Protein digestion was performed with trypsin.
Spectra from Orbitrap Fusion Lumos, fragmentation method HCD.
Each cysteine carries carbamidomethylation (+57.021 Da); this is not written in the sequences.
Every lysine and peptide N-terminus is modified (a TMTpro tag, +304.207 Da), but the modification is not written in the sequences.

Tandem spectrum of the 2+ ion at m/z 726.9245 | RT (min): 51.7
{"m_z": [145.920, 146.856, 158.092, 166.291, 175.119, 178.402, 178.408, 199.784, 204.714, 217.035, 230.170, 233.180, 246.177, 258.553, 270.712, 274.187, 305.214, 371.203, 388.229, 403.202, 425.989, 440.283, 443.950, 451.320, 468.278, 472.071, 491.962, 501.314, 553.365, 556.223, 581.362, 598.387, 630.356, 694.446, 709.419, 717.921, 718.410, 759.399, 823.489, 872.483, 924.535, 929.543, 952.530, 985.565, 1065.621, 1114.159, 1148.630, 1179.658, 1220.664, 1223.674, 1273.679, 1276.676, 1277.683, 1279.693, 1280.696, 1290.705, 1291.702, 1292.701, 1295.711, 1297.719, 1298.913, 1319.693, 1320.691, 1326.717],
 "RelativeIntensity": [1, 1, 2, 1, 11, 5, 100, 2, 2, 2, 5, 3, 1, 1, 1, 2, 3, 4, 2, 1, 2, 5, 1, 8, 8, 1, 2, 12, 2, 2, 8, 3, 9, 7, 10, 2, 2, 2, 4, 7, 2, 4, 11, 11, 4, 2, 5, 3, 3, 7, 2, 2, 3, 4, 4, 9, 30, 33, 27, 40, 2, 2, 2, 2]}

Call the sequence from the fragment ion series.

Neutral precursor mass: 1451.834 Da, from m/z 726.9245 at charge 2+.

y series (read from the C-terminus; start 19.018, water plus a proton):
y1 175.119: +156.101 = R
y2 274.187: +99.068 = V
y3 388.229: +114.042 = N
y4 501.314: +113.085 = L/I
y5 630.356: +129.042 = E
y6 759.399: +129.043 = E
y7 872.483: +113.084 = L/I
y8 985.565: +113.082 = L/I
From the final y ion to the whole peptide (MH+): 467.28 = Y with the terminal +304.21

For the b series, read from the N-terminus and start from a proton (1.007):
b1 468.278: +467.271 = Y with the terminal +304.21
b2 581.362: +113.084 = L/I
b3 694.446: +113.084 = L/I
b4 823.489: +129.043 = E
b5 952.530: +129.041 = E
b6 1065.621: +113.091 = L/I
b7 1179.658: +114.037 = N
Spacing between the final b ion and MH+ minus water: 255.17 = a gap, perhaps R + V

Calculated mass 1451.831 Da; matched peptide YIIEELNVR. These steps cannot tell L from I.

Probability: 99%
Explained peaks: 175.119 -> y1 | 274.187 -> y2 | 388.229 -> y3 | 501.314 -> y4 | 630.356 -> y5 | 759.399 -> y6 | 872.483 -> y7 | 985.565 -> y8 | 468.278 -> b1 | 581.362 -> b2 | 694.446 -> b3 | 823.489 -> b4 | 952.530 -> b5 | 1065.621 -> b6 | 1179.658 -> b7 | 158.092 -> y1-NH3 | 371.203 -> y3-NH3 | 440.283 -> a1 | 553.365 -> a2 | 924.535 -> a5 | 717.921 -> precursor-H2O^2 | 718.410 -> precursor-NH3^2 | 305.214 -> intact tag